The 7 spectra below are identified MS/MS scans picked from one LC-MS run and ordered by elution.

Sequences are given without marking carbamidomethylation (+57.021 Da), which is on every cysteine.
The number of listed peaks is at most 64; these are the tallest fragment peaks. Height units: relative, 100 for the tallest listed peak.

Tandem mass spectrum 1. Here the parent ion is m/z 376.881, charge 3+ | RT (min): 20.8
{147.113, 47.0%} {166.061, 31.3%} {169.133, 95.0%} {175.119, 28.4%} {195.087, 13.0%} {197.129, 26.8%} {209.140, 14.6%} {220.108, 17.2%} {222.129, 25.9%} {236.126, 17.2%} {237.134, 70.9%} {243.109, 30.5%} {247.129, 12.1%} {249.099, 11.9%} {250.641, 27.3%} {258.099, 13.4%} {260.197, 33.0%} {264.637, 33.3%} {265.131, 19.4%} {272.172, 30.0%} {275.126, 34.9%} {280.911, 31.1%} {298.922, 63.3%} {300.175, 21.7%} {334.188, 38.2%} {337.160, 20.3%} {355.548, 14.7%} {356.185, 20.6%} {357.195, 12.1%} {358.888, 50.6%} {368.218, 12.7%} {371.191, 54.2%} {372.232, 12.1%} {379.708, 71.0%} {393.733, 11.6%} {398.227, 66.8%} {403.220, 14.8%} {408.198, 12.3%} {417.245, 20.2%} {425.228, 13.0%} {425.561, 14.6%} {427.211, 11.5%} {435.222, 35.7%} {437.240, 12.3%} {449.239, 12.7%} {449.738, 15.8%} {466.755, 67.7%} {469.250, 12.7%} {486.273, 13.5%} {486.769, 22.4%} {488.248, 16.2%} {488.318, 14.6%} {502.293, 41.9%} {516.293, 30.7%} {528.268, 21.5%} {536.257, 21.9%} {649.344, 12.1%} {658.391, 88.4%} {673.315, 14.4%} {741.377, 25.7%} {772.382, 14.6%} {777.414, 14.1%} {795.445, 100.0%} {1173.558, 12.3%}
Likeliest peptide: PVHHGVNQLK
ID confidence: 0.90
Other candidates: none
Annotation:
795.445,y7
169.133,a2
658.391,y6
237.134,int(VH)
466.755,y8(2+)
398.227,y7(2+)
371.191,b7(2+)
147.113,y1
502.293,y4
334.188,b3
435.222,b8(2+)
275.126,int(HH)
264.637,b5(2+)
260.197,y2
516.293,y9(2+)
243.109,int(NQ)
197.129,b2
741.377,b7
528.268,b5
236.126,b4(2+)
209.140,int(VH-CO)
195.087,int(HG)
408.198,int(HGVN)
247.129,int(HH-CO)

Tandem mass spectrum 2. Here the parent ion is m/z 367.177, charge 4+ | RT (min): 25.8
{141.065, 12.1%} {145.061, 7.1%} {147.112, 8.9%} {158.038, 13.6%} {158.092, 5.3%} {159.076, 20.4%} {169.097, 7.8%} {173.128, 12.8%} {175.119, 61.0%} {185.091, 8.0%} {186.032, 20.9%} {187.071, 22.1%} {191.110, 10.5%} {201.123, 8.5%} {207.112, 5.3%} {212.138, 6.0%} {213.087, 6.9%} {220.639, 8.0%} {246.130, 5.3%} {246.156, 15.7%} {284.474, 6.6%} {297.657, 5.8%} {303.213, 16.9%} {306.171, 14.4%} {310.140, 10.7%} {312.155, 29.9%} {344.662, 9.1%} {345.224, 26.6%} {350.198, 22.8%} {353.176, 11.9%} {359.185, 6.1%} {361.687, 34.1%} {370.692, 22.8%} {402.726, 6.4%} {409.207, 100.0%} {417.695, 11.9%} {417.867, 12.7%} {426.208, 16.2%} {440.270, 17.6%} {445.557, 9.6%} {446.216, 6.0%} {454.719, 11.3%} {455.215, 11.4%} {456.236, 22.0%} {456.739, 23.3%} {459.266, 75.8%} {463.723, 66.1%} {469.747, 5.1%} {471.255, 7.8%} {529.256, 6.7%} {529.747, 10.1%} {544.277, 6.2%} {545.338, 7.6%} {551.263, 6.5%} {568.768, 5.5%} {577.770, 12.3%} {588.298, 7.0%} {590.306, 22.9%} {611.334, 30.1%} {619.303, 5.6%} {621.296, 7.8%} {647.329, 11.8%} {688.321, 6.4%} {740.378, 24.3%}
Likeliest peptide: VDPPMGEEGNHKR
ID confidence: 0.99
Other candidates: none
Annotation:
409.207,b4
463.723,y8(2+)
175.119,y1
361.687,y6-H2O(2+)
611.334,y5
312.155,b3
740.378,y6
370.692,y6(2+)
187.071,int(GE)
159.076,int(GE-CO)
440.270,y3
303.213,y2
426.208,y7-H2O(2+)
306.171,y5(2+)
417.867,y11(3+)
577.770,y10(2+)
455.215,y8-NH3(2+)
454.719,y8-H2O(2+)
310.140,int(DPP)
220.639,y3(2+)
185.091,int(DP-CO)
213.087,int(DP)
297.657,y5-NH3(2+)
568.768,y10-H2O(2+)
158.092,y1-NH3

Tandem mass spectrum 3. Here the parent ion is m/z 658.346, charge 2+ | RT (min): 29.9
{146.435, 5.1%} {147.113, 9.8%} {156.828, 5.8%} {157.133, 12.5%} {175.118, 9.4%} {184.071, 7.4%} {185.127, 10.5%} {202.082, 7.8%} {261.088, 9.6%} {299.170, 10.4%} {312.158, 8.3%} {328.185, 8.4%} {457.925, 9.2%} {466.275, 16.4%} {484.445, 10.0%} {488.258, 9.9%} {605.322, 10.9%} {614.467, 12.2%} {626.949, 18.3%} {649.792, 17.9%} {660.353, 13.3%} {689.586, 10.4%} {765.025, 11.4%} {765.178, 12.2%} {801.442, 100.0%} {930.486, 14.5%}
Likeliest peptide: LANSEPVGTQTAK
ID confidence: 0.99
Other candidates: none
Annotation:
801.442,y8
930.486,y9
157.133,a2
605.322,y6
185.127,b2
299.170,b3
147.113,y1
202.082,int(NS)
184.071,int(NS-H2O)

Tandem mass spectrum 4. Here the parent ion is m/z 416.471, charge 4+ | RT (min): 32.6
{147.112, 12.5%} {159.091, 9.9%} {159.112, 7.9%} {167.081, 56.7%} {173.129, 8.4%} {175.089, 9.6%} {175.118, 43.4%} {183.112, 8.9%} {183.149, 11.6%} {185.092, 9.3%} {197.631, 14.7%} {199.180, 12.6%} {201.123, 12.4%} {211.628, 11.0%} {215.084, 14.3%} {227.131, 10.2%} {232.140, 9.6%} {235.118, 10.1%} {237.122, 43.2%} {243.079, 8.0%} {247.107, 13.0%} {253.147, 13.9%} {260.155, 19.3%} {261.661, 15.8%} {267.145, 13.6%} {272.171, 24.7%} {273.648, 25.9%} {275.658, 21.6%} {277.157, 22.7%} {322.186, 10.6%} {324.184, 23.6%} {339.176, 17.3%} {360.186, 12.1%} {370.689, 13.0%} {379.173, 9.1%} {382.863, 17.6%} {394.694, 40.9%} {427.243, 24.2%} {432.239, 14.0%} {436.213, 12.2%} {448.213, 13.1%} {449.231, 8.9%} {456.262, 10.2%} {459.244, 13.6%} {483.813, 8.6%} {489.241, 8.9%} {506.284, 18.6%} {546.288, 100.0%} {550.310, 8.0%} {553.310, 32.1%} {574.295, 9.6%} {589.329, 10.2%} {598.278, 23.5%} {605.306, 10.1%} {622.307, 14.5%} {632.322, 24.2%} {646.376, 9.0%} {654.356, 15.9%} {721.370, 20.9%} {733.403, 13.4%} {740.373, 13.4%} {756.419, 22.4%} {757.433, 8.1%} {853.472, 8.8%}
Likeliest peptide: EMQARPPPPIPHHR
ID confidence: 0.90
Other candidates: none
Annotation:
546.288,y4
175.118,y1
273.648,y4(2+)
427.243,y7(2+)
598.278,b5-H2O
756.419,y6
449.231,y3
853.472,y7
243.079,b2-H2O

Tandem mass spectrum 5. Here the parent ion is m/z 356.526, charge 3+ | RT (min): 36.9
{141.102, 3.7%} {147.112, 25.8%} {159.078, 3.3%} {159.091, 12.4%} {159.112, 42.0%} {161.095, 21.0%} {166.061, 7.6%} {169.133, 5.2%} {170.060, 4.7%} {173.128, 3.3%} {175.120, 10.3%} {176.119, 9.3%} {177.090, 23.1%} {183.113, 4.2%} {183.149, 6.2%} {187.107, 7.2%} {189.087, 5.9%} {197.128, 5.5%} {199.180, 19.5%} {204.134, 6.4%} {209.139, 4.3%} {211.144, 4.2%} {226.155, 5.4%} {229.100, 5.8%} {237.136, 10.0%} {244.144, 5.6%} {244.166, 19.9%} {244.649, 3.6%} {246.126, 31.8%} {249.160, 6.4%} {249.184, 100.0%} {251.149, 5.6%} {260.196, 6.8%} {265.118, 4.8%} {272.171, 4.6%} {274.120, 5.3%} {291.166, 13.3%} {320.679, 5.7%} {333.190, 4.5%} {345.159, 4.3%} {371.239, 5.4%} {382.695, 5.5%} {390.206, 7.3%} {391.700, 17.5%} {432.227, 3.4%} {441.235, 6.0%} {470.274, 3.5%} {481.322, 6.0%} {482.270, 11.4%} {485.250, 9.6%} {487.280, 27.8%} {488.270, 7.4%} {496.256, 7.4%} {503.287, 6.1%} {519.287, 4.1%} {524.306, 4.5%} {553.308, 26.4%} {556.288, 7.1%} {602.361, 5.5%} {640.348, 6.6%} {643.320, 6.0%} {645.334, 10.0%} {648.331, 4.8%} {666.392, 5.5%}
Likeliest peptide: SVVHSAPGWK
ID confidence: 0.99
Other candidates: none
Annotation:
159.112,a2
147.112,y1
391.700,y7(2+)
159.091,immonium W
645.334,y6
187.107,b2
441.235,y8(2+)
382.695,y7-H2O(2+)
333.190,y2
432.227,y8-H2O(2+)

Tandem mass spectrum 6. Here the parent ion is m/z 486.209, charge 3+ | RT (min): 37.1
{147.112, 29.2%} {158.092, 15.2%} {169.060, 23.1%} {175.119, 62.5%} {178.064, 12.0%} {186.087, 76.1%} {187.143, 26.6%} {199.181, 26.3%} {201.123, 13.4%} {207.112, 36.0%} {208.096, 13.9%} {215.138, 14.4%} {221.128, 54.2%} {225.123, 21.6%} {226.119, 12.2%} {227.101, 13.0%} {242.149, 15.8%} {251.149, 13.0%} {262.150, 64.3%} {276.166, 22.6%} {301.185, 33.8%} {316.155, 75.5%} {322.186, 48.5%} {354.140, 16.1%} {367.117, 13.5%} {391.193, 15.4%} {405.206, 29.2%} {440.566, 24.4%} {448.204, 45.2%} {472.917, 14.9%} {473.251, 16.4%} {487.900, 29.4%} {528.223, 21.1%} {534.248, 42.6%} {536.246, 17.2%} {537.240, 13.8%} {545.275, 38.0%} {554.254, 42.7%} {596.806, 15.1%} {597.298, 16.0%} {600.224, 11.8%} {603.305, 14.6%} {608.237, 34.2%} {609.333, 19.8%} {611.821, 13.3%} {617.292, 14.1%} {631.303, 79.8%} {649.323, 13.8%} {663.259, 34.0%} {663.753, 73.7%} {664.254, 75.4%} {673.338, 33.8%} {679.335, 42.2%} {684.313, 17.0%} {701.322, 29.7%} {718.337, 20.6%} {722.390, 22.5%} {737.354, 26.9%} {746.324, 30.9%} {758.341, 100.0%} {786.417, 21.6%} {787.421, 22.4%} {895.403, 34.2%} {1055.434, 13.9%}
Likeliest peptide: LQCCHGFYESR
ID confidence: 0.99
Other candidates: none
Annotation:
758.341,y6
664.254,y10-NH3(2+)+i
663.753,y10-NH3(2+)
262.150,y2
175.119,y1
448.204,y7(2+)
554.254,y4
608.237,y9(2+)
895.403,y7
663.259,y10-H2O(2+)
701.322,y5
225.123,b2-NH3
528.223,y8(2+)
536.246,y4-H2O
242.149,b2
391.193,y3
158.092,y1-NH3
1055.434,y8

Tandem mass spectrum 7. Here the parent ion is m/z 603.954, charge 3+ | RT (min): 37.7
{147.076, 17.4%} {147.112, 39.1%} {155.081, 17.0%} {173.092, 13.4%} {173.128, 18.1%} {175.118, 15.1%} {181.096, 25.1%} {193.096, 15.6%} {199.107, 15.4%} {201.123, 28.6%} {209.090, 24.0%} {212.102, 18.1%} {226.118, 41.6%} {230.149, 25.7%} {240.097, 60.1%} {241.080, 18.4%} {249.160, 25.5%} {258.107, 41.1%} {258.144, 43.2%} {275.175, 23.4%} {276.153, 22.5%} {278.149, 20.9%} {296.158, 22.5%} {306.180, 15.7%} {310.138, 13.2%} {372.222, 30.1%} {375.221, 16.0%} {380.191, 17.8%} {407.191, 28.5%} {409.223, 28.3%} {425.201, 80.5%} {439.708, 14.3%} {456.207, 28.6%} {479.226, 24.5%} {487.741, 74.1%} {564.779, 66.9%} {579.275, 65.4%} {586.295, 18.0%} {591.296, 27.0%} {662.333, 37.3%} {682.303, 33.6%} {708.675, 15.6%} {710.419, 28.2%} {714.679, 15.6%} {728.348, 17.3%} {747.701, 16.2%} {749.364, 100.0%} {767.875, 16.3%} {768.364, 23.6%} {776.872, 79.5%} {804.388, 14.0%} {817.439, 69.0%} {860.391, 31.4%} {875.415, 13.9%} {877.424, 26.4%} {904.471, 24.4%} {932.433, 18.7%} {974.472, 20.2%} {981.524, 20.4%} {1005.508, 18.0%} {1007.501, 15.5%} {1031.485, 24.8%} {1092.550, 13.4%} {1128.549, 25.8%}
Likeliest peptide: EQPPTEPGPQSASEVEK
ID confidence: 0.99
Other candidates: none
Annotation:
749.364,y7
425.201,int(PPTE)
776.872,y15(2+)
487.741,y9(2+)
564.779,y11(2+)
579.275,int(PPTEPG)
240.097,b2-H2O
258.144,y2-H2O
226.118,int(QP)
258.107,b2
147.112,y1
662.333,y6
682.303,b6
860.391,y8-NH3
591.296,y5
877.424,y8
1128.549,y11
181.096,int(PT-H2O)
1031.485,y10
479.226,y9-NH3(2+)
768.364,y15-NH3(2+)
296.158,int(PPT)
276.153,y2
278.149,int(PPT-H2O)
974.472,y9
241.080,b2-NH3
380.191,int(PGPQ)
728.348,y14(2+)
155.081,int(PG)
767.875,y15-H2O(2+)
375.221,y3
199.107,int(PT)

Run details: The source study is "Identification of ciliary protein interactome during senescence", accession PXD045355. Species of origin: Homo sapiens. Sample details: strain: RPTEC/TERT1; material: renal proximal tubular epithelial cells; genotype: APEX2 only; extract: streptavidin enrichment of biotinylated proteins. The peptides result from digestion with trypsin. Recorded on Q Exactive.